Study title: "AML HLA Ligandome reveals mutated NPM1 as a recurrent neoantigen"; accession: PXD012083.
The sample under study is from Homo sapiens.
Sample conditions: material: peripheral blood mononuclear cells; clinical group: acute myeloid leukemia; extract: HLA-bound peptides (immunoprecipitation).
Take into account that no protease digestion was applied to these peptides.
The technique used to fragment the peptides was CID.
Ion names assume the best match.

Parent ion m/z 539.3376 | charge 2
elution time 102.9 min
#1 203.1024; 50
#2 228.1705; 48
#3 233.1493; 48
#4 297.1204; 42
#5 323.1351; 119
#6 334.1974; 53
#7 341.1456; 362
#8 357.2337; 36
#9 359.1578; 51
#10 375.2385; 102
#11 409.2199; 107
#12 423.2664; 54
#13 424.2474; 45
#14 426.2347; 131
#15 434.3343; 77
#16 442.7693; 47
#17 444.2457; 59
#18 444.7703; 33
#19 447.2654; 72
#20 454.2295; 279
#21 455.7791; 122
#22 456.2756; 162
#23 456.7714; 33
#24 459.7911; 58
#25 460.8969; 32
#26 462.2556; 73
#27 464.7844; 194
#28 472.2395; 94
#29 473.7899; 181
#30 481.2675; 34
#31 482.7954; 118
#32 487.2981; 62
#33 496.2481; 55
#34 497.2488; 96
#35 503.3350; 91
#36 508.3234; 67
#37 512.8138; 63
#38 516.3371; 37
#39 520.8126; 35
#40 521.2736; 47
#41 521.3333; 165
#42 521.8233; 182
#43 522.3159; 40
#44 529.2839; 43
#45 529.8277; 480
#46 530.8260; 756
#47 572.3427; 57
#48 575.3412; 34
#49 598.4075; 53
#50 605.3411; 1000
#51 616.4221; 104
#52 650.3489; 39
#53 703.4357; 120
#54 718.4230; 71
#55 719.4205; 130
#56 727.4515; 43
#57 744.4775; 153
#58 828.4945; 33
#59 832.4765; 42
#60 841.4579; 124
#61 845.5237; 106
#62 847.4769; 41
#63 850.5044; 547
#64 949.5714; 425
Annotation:
233.1493  y2
334.1974  y3
462.2556  y4
575.3412  y5
703.4357  y6
850.5044  y7
949.5714  y8
228.1705  b2
375.2385  b3
503.3350  b4
616.4221  b5
744.4775  b6
845.5237  b7
423.2664  b7^2
473.7899  b8^2
444.2457  y4-H2O
598.4075  b5-H2O
727.4515  b6-NH3
828.4945  b7-NH3
464.7844  b8-H2O^2
530.8260  precursor-NH3^2
203.1024  int TT
Possible identities:
  KVFKLQTTL: 99%
PTMs: none
Theoretical neutral mass: 1076.6594 Da
Intensity explained: 40%
Bond coverage: 8 of 8
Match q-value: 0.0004
Protein: DNA topoisomerase 2-beta (TOP2B, Q02880)
Protein positions: 1008-1016
Taxon: Homo sapiens
Residues whose order the peaks leave open: none
Further peaks fit a co-eluting peptide: ETQLPVSFR (2+, m/z 538.79): b3 359.1578, y3 409.2199, b4 472.2395, y5 605.3411, y6 718.4230